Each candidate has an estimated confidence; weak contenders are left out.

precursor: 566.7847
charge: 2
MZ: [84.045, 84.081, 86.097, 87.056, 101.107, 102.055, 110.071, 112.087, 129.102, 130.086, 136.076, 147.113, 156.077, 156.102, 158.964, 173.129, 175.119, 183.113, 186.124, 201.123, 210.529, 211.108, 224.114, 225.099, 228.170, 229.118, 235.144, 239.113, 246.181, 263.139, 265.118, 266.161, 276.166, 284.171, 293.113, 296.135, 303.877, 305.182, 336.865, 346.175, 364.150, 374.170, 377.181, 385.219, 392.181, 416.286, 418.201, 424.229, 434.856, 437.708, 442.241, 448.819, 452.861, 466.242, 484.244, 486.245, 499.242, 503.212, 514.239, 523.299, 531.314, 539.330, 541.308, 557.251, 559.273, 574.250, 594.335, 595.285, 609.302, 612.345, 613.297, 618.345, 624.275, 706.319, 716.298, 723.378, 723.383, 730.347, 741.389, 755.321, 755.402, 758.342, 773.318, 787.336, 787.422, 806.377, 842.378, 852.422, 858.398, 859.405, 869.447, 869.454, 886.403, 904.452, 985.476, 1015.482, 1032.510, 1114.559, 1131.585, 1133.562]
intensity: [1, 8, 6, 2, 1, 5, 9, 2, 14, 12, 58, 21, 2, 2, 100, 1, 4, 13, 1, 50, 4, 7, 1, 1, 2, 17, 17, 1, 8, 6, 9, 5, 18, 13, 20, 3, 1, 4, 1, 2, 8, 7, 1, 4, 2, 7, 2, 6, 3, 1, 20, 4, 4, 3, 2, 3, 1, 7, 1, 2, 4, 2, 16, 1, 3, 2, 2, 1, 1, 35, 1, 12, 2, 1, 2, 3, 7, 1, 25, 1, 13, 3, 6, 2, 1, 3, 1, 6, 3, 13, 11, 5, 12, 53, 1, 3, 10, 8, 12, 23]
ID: EVYEAVGTHK 99%
PTMs: none
Chemical formula: C50H77N13O17
Calculated mass: 1131.5560 Da
Mass error: -1.1 ppm
Explained intensity: 55%
Cleavages seen: 8 of 9
Protein match: Putative glycosyltransferase family 2 (NCAV_1082, A0A2K5ARM8)
Matched peaks: 84.045 [E-H2O immonium]; 84.081 [K-NH3 immonium]; 101.107 [K immonium]; 102.055 [a1]; 110.071 [H immonium]; 129.102 [y1-H2O]; 130.086 [y1-NH3]; 136.076 [Y immonium]; 147.113 [y1]; 201.123 [a2]; 211.108 [b2-H2O]; 229.118 [b2]; 235.144 [internal VY-CO]; 239.113 [internal TH]; 263.139 [internal VY]; 265.118 [internal YE-CO]; 266.161 [y2-H2O]; 284.171 [y2]; 293.113 [internal YE]; 296.135 [internal GTH]; 364.150 [internal YEA]; 374.170 [b3-H2O]; 385.219 [y3]; 392.181 [b3]; 424.229 [y4-H2O]; 442.241 [y4]; 503.212 [b4-H2O]; 523.299 [y5-H2O]; 541.308 [y5]; 574.250 [b5-H2O]; 594.335 [y6-H2O]; 612.345 [y6]; 723.378 [y7-H2O]; 730.347 [b7-H2O]; 741.389 [y7]; 904.452 [y8]

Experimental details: Organism(s): Candidatus Nitrosocaldus cavascurensis. The study investigates the subunit composition of the archaeal ammonia monooxygenase (AMO) complex using blue-native PAGE complexome profiling of membrane protein complexes. This dataset covers the thermophilic ammonia-oxidizing archaeon Nitrosocaldus cavascurensis, grown as a bioreactor batch culture; selected gel bands from one membrane preparation were analysed by mass spectrometry. Conditions of this sample: material: cell membrane fraction; medium: freshwater medium with 1 mM ammonium chloride and 1 mM pyruvate; setting: bioreactor batch culture at 68 °C, pH 7.0; extract: n-dodecyl-beta-D-maltoside solubilized membrane proteins, blue-native PAGE gel bands. The proteins were cleaved with trypsin. The spectra were recorded on Q Exactive HF. Fragment m/z values are singly charged equivalents where a charge could be assigned, and as recorded otherwise.